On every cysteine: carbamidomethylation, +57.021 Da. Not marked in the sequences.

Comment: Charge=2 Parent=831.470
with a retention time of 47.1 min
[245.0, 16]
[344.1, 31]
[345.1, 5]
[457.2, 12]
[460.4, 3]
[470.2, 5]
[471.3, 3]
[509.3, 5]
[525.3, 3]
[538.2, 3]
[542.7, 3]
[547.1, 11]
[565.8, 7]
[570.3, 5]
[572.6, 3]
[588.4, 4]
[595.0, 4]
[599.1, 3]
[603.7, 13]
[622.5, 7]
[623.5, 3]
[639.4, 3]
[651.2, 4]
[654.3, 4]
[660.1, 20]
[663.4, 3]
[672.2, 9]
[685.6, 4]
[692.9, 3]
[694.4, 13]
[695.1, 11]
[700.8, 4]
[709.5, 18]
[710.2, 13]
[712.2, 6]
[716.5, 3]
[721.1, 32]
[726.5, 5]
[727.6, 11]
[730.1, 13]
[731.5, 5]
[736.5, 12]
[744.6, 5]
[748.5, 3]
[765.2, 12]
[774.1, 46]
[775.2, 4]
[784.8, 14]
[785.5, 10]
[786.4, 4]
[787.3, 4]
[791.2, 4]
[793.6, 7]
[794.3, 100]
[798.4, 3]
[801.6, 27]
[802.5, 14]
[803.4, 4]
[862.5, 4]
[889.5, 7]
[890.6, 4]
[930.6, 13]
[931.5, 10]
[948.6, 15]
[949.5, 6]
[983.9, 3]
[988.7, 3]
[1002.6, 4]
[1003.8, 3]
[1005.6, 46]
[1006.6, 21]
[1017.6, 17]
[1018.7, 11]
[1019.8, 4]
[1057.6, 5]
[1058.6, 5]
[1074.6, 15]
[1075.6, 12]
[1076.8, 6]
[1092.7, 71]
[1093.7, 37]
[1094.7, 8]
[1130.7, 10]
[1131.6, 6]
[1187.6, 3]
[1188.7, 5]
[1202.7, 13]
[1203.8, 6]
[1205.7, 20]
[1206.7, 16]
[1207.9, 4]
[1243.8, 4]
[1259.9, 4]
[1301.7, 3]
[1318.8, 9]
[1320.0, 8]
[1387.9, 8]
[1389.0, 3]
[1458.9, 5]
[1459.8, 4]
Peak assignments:
| m/z | ion |
|---|---|
| 460.4 | y5 |
| 588.4 | y6 +K |
| 744.6 | y7 +R |
| 801.6 | y8 +G |
| 948.6 | y9 +F |
| 1005.6 | y10 +G |
| 1092.7 | y11 +S |
| 547.1 | y11 2+ |
| 1205.7 | y12 +L |
| 603.7 | y12 2+ |
| 1318.8 | y13 +L |
| 660.1 | y13 2+ |
| 709.5 | y14 2+ +V |
| 774.1 | y15 2+ +E |
| 245.0 | b2 +DE |
| 344.1 | b3 +V |
| 457.2 | b4 +L |
| 570.3 | b5 +L |
| 1074.6 | b10 |
| 1202.7 | b11 +K |
| 1387.9 | b13 +GK |
| 694.4 | b13 2+ |
| 1458.9 | b14 +A |
| 730.1 | b14 2+ |
| 794.3 | b15 2+ +K |
| 726.5 | y7-H2O |
| 930.6 | y9-H2O |
| 1187.6 | y12-H2O |
| 1188.7 | y12-NH3 |
| 1301.7 | y13-NH3 |
| 639.4 | b6-H2O |
| 1057.6 | b10-NH3 |
| 721.1 | b14-H2O 2+ |
| 802.5 | y8 13C |
| 949.5 | y9 13C |
| 1006.6 | y10 13C |
| 1093.7 | y11 13C |
| 1203.8 | b11 13C |
| 1206.7 | y12 13C |
| 1320.0 | y13 13C |
| 1389.0 | b13 13C |
| 1459.8 | b14 13C |
Interpretation: DEVLLSGFGRKGKAKG, probability 99%
PTMs: none | Molecular formula: C73H124N22O22 | Calculated mass: 1660.9261 Da | Share of listed intensity explained: 68% | Cleavages seen: 14 of 15 | Source protein: Small ribosomal subunit protein uS12A (rps23, P0CT75) | Organism: Schizosaccharomyces pombe | Observed mass: 1660.925 Da

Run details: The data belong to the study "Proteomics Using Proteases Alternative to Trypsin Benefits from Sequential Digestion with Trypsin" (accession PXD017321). Organism(s): Schizosaccharomyces pombe OY26. Sample details: strain: oy26; material: whole cell lysate; extract: in-gel digest with AspN. Proteolysis was carried out with Asp-N. MS instrument: LTQ Orbitrap Elite | fragmentation: CID. Fragment m/z values are accurate only to about 0.5.